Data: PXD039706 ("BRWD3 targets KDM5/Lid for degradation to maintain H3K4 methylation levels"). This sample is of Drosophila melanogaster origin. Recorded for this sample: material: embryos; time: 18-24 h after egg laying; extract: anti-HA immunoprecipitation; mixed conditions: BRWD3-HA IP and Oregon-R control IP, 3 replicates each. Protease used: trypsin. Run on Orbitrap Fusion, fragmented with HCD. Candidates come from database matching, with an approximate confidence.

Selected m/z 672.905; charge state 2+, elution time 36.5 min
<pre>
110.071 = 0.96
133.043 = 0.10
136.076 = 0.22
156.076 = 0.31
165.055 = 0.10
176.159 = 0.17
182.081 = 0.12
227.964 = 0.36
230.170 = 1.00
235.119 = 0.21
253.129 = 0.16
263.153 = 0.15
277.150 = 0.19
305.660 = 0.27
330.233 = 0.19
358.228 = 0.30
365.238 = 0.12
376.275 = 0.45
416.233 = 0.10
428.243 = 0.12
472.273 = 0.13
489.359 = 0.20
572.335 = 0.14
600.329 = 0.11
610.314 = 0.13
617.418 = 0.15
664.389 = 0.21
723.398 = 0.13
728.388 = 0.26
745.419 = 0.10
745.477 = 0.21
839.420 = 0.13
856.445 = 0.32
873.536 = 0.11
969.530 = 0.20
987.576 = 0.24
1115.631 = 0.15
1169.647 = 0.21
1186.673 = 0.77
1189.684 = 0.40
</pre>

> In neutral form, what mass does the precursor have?
The neutral mass is 1343.795 Da, from (m/z − 1.00728) × 2.

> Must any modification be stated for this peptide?
Yes, list a TMT 6/10/11-plex tag on the N-terminus and a TMT 6/10/11-plex tag on K7.

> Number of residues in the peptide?
7 residues.

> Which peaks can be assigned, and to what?
m/z 376.275: y1
m/z 489.359: y2
m/z 617.418: y3
m/z 745.477: y4
m/z 873.536: y5
m/z 987.576: y6
m/z 358.228: b1
m/z 472.273: b2
m/z 600.329: b3
m/z 728.388: b4
m/z 856.445: b5
m/z 969.530: b6
m/z 839.420: b5-NH3
m/z 330.233: a1
m/z 572.335: a3
m/z 664.389: prec-NH3 2+
m/z 230.170: tag ion

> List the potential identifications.
1. [TMT6plex]-QNQQQLK[TMT6plex]: high, 90%
2. [TMT6plex]-QNQQQIK[TMT6plex]: very low, 10%
I/L variants: identical fragment masses.

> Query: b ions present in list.
b1, b2, b3, b4, b5 and b6.